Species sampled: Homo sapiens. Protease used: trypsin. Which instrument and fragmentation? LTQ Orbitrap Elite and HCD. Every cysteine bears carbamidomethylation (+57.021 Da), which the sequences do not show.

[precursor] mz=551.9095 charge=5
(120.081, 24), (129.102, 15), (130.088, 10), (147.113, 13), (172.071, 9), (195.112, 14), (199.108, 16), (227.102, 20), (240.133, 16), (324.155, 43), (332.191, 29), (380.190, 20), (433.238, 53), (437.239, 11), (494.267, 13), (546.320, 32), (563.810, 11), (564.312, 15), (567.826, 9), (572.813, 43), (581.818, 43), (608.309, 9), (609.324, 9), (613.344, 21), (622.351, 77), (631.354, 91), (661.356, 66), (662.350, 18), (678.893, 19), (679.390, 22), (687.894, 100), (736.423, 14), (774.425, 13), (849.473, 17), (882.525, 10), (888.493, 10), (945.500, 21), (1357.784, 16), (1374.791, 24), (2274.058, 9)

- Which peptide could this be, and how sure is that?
  ELHIQGNRLTVLPPELGNLDLTGQK, 0.99

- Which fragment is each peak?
  y1-18 129.102
y1-17 130.088
y1 147.113
GN internal 172.071
PP internal 195.112
PE-28 internal 199.108
PE internal 227.102
PPE internal 324.155
y3 332.191
b3 380.190
y4 433.238
LPPE internal 437.239
y5 546.320
b10-18^2 572.813
b10^2 581.818
b11-18^2 622.351
b11^2 631.354
y6 661.356
b12-18^2 678.893
b12-17^2 679.390
b12^2 687.894
b13^2 736.423
y7 774.425
b15^2 849.473
y8 888.493
y9 945.500
b12-17 1357.784
b12 1374.791

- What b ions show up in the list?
  b3, b10, b11, b12, b13 and b15.

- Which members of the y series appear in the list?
  y1, y3, y4, y5, y6, y7, y8 and y9.